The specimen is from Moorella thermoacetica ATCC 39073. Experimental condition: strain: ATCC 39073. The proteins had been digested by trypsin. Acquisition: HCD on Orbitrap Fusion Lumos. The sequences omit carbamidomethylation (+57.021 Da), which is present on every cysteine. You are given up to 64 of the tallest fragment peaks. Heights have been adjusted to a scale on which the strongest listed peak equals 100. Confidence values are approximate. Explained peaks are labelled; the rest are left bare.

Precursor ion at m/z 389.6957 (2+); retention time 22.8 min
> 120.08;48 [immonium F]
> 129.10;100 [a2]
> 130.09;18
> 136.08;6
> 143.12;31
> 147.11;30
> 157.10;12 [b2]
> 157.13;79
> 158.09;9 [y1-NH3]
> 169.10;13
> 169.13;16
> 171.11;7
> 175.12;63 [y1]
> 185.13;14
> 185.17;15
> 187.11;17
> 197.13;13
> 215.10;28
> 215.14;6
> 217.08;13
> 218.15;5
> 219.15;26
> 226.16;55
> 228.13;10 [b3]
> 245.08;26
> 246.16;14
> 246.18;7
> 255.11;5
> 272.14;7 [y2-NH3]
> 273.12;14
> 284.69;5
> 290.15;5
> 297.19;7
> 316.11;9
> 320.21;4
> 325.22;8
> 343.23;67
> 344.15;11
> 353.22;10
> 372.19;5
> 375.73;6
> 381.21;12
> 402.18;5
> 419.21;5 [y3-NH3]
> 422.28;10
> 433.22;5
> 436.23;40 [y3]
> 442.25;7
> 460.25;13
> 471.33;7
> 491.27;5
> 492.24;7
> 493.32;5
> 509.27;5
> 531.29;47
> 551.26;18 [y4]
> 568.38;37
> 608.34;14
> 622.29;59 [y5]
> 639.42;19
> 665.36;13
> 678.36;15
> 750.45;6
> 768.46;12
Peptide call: GVADFNR
Match probability: 0.95
Calculated mass: 777.3770 Da; Error: -0.1 ppm; Matched intensity: 31%; Cleavages seen: 4 of 6; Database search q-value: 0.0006; Measured neutral mass: 777.377 Da; Stretches of unproven order: G1-V2, F5-N6
Probably co-isolated: ALVDEAPKPVK, 3+, precursor 389.56. Ions: 147.11: y1, 185.13: b2, 246.18: y2, 343.23: y3, 471.33: y4, 568.38: y5, 639.42: y6, 768.46: y7